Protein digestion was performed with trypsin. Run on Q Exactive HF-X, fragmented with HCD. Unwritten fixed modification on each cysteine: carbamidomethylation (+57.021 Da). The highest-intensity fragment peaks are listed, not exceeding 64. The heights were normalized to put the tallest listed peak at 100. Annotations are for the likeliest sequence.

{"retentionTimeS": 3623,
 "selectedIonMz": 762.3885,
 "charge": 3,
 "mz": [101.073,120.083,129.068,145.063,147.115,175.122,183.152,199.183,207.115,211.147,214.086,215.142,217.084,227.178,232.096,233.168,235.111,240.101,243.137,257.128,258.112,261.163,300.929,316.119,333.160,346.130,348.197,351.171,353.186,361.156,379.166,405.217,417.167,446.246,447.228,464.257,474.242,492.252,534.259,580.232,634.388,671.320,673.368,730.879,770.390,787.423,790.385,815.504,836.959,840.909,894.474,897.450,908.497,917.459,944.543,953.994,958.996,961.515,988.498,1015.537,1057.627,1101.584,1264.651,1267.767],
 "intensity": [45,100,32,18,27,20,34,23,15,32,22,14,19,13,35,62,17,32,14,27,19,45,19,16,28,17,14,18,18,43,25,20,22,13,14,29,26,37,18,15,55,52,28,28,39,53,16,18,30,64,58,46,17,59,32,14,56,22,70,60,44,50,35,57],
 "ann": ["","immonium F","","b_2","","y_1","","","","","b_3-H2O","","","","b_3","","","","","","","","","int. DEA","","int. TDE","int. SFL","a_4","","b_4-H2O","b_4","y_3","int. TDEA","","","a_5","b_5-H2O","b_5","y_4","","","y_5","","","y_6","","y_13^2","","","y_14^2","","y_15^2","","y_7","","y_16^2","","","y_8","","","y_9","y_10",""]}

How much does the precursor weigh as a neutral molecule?
Applying (m/z − 1.00728) × 3 yields 2284.144 Da.

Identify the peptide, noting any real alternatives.
SGSFLITDEAYLAFVHETER
Certainty: 0.99
Runners-up: -

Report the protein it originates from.
DNA-binding protein (BTBSAS_100025, A0A291BV87, Brochothrix thermosphacta), residues 174 to 193.

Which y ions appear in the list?
y1, y3, y4, y5, y6, y7, y8, y9, y10, y13, y14, y15 and y16.